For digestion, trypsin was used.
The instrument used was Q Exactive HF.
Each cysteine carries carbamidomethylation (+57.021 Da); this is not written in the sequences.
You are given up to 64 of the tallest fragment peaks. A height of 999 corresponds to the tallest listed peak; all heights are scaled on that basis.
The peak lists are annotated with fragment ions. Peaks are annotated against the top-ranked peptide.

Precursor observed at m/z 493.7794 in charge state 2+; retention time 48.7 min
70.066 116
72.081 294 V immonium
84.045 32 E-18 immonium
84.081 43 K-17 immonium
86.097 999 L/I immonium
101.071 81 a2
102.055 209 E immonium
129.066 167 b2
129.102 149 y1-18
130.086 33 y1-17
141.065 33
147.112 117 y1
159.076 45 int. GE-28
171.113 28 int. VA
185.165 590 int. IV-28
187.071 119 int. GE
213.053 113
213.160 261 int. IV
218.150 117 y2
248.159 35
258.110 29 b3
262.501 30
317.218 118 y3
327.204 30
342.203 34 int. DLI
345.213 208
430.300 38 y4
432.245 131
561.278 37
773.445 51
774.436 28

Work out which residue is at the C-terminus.
Lysine, K.

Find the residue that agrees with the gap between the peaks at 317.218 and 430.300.
They sit 113.082 apart, and that matches leucine or isoleucine (L/I) (residue mass 113.084).

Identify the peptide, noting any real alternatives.
#1 AGEADLIVAK (confidence 99%)

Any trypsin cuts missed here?
No missed sites.